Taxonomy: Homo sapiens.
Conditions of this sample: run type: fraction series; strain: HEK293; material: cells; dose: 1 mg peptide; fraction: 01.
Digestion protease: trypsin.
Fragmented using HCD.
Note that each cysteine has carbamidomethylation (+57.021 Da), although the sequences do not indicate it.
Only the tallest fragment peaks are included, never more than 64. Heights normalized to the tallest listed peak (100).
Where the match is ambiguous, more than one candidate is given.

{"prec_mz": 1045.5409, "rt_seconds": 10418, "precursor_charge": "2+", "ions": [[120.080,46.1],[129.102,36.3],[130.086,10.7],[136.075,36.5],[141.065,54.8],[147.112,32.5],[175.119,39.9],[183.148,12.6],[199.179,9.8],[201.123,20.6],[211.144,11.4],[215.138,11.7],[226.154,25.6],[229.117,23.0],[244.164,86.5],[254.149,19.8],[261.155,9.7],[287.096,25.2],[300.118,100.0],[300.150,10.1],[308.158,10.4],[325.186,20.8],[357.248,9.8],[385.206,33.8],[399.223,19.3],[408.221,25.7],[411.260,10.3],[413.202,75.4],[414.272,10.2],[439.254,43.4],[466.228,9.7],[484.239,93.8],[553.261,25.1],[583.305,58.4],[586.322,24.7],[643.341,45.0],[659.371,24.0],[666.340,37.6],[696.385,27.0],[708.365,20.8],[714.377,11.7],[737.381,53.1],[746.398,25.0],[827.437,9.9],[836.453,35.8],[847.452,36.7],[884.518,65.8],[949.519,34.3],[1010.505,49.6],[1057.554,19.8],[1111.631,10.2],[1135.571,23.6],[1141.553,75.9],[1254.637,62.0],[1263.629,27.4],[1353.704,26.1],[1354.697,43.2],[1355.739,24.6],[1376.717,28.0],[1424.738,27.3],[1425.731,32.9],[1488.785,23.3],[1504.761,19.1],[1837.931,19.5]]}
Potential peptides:
1. (+43.01)-PLPSDIAVIMYTSGSTGLPK (confidence 99%)
Formula: C93H152N22O30S
Calculated monoisotopic mass: 2089.0765 Da
Precursor mass error: -4.4 ppm
Matched intensity: 60%
Backbone bonds with an ion: 15 of 19
Taxon: Homo sapiens
Order not fixed by the main ion series: P3-D5, G14-T16
Fragment annotation:
- 129.10: y1-H2O
- 130.09: y1-NH3
- 136.08: imm Y
- 141.07: b1
- 147.11: y1
- 226.15: a2
- 244.16: y2
- 254.15: b2
- 300.12: internal PSD
- 357.25: y3
- 399.22: internal DIAV
- 413.20: internal LPSD
- 414.27: y4
- 484.24: internal PSDIA
- 553.26: b5
- 583.31: internal PSDIAV
- 659.37: y7
- 666.34: b6
- 737.38: b7
- 746.40: y8
- 836.45: b8
- 847.45: y9
- 1010.51: y10
- 1141.55: y11
- 1254.64: y12
- 1353.70: y13
- 1354.70: y13 isotope
- 1424.74: y14
- 1425.73: y14 isotope